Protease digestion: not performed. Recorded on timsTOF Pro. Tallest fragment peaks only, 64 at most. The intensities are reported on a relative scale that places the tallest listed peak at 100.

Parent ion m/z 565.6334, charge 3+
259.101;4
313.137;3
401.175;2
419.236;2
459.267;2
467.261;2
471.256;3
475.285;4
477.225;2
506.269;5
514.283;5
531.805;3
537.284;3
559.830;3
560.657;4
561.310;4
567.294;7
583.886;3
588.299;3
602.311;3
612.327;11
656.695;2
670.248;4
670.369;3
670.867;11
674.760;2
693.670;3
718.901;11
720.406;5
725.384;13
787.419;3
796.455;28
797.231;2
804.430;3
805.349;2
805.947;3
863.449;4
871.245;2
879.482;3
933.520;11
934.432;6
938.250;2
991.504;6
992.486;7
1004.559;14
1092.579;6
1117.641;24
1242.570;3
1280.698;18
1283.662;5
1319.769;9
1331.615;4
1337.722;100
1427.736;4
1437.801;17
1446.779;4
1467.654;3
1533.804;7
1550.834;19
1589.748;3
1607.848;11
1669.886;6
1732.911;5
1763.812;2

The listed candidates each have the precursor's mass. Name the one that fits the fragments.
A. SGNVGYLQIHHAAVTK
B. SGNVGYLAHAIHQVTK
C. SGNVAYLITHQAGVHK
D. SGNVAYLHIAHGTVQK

Result: B, SGNVGYLAHAIHQVTK.

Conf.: 99%
Peak labels: y(12) at 1337.72, y(7) at 796.46, y(10) at 1117.64, y(14) at 1550.83, y(11) at 1280.70, y(9) at 1004.56, y(13)²⁺ at 718.90, y(8) at 933.52, y(15) at 1607.85, y(14)-NH3 at 1533.80, b(3) at 259.10, y(4) at 475.29, y(15)²⁺ at 804.43, b(10)-NH3²⁺ at 477.23, y(8)²⁺ at 467.26